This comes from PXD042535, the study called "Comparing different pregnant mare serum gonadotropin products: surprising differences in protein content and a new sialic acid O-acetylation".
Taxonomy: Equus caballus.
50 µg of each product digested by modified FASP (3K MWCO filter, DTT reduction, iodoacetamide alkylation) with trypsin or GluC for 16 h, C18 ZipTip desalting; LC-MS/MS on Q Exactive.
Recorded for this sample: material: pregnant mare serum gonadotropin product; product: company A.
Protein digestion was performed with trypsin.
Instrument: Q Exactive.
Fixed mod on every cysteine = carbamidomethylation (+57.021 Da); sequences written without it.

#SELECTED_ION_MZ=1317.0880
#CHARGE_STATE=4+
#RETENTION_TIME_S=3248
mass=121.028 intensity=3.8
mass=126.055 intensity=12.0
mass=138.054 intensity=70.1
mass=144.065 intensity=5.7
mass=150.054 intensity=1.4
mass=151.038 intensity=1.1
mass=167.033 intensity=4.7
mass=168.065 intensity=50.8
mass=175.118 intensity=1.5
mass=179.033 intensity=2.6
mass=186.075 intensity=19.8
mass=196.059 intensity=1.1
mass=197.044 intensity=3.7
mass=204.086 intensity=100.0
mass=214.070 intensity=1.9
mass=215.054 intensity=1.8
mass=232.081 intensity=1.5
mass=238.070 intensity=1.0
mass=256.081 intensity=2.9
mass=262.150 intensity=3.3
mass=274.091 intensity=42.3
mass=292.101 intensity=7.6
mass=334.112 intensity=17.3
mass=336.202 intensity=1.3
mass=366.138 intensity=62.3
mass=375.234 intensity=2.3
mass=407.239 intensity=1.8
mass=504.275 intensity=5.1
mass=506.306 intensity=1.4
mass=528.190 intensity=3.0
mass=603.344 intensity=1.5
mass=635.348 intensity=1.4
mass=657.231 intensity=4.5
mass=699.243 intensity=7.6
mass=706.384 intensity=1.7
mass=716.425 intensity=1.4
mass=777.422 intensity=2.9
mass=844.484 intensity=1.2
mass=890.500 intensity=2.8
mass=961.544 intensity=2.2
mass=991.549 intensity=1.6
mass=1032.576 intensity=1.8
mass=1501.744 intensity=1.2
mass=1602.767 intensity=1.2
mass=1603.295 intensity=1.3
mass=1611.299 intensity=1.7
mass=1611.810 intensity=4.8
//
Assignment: not identified
Neutral mass: 5264.323 Da